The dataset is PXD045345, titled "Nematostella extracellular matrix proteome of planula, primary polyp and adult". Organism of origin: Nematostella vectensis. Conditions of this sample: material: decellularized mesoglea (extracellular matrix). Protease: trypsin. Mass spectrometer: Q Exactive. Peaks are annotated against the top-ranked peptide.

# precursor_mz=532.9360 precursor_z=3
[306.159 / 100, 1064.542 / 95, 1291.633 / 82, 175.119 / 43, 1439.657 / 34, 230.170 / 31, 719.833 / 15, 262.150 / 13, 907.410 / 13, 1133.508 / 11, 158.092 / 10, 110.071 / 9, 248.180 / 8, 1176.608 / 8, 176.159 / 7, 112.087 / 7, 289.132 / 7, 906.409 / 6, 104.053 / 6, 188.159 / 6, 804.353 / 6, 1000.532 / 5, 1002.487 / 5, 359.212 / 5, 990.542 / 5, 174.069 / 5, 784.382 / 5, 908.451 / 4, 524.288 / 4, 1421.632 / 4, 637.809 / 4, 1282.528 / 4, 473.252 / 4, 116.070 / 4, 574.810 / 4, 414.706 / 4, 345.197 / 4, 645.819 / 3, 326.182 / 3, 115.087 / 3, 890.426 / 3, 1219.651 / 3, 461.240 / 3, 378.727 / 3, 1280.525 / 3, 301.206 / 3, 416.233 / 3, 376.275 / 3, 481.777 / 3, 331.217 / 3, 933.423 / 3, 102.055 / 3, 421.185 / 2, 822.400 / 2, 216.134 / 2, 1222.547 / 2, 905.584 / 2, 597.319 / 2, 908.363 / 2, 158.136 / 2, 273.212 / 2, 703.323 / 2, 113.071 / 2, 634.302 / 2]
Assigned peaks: 175.12 y1; 306.16 y2; 421.19 y3; 359.21 b1; 473.25 b2; 990.54 b4; 524.29 b5(2+); 1176.61 b6; 1291.63 b7; 158.09 y1-17; 289.13 y2-17; 637.81 b7-17(2+); 703.32 b8-17(2+); 331.22 a1; 102.06 E immonium; 104.05 M immonium; 112.09 R-17 immonium; 230.17 intact tag
Candidate: [+229.1629]-ENC[+57.0215]K[+229.1629]GEDMR - firm
Share of listed intensity explained: 49% | Bond coverage: 7 of 8 | Species: Nematostella vectensis | Stretches of unproven order: C3-K4